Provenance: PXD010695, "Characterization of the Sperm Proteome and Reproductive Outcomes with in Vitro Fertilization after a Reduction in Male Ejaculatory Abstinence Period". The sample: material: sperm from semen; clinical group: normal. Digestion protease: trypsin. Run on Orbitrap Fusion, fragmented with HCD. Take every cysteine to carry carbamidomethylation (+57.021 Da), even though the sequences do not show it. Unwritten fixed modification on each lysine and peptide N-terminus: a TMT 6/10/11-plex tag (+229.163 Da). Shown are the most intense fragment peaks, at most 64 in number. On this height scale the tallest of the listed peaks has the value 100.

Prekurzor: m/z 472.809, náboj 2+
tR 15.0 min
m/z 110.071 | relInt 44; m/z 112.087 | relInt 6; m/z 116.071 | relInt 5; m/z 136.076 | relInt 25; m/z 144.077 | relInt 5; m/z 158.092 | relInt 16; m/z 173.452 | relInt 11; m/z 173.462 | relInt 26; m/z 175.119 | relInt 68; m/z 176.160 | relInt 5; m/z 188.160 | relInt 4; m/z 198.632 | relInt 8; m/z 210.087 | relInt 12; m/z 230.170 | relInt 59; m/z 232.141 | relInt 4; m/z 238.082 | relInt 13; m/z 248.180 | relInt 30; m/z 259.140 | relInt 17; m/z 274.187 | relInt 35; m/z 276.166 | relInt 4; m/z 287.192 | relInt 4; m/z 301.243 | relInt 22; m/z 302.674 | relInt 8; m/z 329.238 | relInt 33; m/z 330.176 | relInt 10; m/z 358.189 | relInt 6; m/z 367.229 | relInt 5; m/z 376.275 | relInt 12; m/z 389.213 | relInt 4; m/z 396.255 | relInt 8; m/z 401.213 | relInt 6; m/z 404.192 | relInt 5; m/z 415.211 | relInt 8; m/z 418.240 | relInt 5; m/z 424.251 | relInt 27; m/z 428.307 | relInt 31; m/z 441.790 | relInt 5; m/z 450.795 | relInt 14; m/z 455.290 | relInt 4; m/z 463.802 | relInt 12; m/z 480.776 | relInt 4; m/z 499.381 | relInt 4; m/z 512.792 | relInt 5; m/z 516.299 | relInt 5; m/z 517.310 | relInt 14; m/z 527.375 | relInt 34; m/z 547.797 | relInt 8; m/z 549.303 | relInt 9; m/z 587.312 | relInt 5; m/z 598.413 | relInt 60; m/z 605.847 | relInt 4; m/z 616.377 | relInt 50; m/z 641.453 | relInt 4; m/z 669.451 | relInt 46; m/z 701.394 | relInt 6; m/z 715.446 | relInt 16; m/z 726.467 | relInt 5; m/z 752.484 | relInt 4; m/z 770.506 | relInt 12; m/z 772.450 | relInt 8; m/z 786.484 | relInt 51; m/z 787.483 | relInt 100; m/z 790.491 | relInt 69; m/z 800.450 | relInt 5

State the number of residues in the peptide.
Residue count: 7.

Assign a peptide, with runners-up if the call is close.
VVVAATR
Confidence in the match: 99%

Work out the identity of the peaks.
175.119 is y1 | 276.166 is y2 | 418.240 is y4 | 517.310 is y5 | 616.377 is y6 | 329.238 is b1 | 428.307 is b2 | 527.375 is b3 | 598.413 is b4 | 669.451 is b5 | 158.092 is y1-NH3 | 259.140 is y2-NH3 | 330.176 is y3-NH3 | 401.213 is y4-NH3 | 752.484 is b6-H2O | 301.243 is a1 | 499.381 is a3 | 641.453 is a5 | 463.802 is precursor-H2O++ | 112.087 is Imm-R-NH3 | 230.170 is intact tag

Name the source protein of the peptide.
Nicastrin (NCSTN, Q92542), residues 275 to 281.

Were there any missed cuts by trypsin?
None present.